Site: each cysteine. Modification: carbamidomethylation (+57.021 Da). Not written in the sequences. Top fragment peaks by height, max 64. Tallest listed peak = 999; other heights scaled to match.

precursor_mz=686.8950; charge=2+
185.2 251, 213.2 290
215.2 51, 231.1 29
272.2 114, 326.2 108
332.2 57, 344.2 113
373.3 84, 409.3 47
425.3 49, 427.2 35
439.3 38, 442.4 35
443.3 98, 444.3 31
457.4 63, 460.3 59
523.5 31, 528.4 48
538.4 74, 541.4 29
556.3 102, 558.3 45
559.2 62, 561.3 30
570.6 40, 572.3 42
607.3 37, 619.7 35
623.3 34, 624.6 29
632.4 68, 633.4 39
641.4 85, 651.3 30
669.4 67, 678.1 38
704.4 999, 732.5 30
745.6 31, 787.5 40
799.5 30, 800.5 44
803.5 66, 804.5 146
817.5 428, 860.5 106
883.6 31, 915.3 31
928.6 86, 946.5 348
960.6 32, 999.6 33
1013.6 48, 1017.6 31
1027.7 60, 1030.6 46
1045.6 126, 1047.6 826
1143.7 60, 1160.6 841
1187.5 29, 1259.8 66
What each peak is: y3 (332.2), y4 (460.3), y5 (607.3), y6 (704.4), y7 (817.5), y8 (946.5), y9 (1047.6), y10 (1160.6), y11 (1259.8), b2 (213.2), b3 (326.2), b4 (427.2), b5 (556.3), b6 (669.4), y4-NH3 (443.3), y7-NH3 (800.5), y9-NH3 (1030.6), y10-NH3 (1143.7), b5-H2O (538.4), a2 (185.2), a5 (528.4), a6 (641.4), a9 (1013.6), y4-NH3 iso1 (444.3)
Plausible peptides:
1. IVITELPFQANK - 99%
Modifications: none | Calculated monoisotopic mass: 1371.7762 Da | Error: -0.5 ppm | Intensity explained: 71% | Observed mass: 1371.775 Da | Stretches of unproven order: A10-K12

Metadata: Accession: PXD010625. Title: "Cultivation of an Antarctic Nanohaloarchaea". The sample: run type: fraction series; organism: Candidatus Nanohaloarchaeum antarcticus with Halorubrum lacusprofundi (enrichment co-culture); material: cells (whole cell protein extract); extract: SDS-PAGE gel slice, in-gel trypsin digest; fraction: gel slice 95-175 kDa. Proteins were subjected to digestion with trypsin. Mass spectrometer: Orbitrap Fusion Lumos. MS2 resolution: low (0.5 m/z tolerance).